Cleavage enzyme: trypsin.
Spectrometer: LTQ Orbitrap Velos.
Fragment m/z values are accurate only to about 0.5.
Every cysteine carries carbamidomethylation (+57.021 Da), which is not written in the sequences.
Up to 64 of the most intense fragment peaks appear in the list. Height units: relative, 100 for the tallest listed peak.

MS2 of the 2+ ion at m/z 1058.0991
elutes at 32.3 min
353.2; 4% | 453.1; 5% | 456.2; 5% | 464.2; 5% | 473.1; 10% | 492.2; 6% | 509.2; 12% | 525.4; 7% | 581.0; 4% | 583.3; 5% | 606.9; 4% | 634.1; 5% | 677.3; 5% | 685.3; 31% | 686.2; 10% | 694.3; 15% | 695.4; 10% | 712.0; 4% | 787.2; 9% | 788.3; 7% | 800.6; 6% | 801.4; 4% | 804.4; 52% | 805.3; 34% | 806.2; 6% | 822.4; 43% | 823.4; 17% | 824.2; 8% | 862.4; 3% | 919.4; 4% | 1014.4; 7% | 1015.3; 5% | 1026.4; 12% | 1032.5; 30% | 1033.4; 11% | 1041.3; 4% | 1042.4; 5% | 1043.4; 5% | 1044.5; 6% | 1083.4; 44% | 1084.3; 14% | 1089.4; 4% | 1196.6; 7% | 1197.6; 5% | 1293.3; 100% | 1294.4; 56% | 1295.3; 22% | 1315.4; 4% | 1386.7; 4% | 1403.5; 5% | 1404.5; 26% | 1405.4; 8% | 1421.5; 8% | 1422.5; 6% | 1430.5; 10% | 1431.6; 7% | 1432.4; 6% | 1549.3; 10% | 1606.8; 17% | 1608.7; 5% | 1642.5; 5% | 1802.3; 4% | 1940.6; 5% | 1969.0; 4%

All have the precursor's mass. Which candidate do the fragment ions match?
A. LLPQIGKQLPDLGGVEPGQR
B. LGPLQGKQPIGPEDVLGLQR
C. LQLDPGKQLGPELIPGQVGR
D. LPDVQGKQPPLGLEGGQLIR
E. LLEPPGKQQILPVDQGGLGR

Choice B (LGPLQGKQPIGPEDVLGLQR). How many b and y ions match? 3 for A, 20 for B, 6 for C, 1 for D and 4 for E.

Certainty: very strong
Annotation: 1293.3 is y12; 1294.4 is y12 iso1; 804.4 is b8-H2O; 1083.4 is y10; 822.4 is b8; 805.3 is b8-H2O iso1; 685.3 is y6; 1032.5 is b10; 1404.5 is y13-NH3; 1606.8 is y15; 823.4 is b8 iso1; 694.3 is b7; 1084.3 is y10 iso1; 1026.4 is y9; 509.2 is b5; 1033.4 is b10 iso1; 686.2 is y6 iso1; 473.1 is y4; 1430.5 is b14; 1405.4 is y13-NH3 iso1; 1421.5 is y13; 1014.4 is b10-H2O; 1431.6 is b14 iso1; 1196.6 is y11; 492.2 is b5-NH3; 1422.5 is y13 iso1; 1197.6 is y11 iso1; 677.3 is b7-NH3; 1015.3 is b10-H2O iso1; 456.2 is y4-NH3; 353.2 is a4; 1089.4 is b11; 919.4 is b9